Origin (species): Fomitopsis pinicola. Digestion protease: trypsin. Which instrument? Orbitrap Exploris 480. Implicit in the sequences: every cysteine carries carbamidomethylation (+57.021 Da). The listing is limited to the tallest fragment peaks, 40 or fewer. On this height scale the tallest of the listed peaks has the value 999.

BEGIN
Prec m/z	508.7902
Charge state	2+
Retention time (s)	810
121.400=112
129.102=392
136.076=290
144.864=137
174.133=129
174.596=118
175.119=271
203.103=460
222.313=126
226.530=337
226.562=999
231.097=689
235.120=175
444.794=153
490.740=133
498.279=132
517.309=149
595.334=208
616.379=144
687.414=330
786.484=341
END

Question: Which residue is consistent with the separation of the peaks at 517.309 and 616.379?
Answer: The spacing comes out at 99.070. That corresponds to valine (V), residue mass 99.068.

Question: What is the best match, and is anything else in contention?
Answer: TEVAVVDRK
Confidence: confident, 99%

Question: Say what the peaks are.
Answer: 129.102 -> y1-H2O | 203.103 -> a2 | 231.097 -> b2 | 517.309 -> y4 | 616.379 -> y5 | 687.414 -> y6 | 786.484 -> y7

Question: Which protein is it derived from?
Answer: Arp2/3 complex 34 kDa subunit (DAEQUDRAFT_752368, A0A165MLZ2, Daedalea quercina), residues 289 to 297; it is shared, with other genes numbering 1.

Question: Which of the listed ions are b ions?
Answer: b2.

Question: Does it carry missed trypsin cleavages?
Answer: Total missed: 1 (after R8).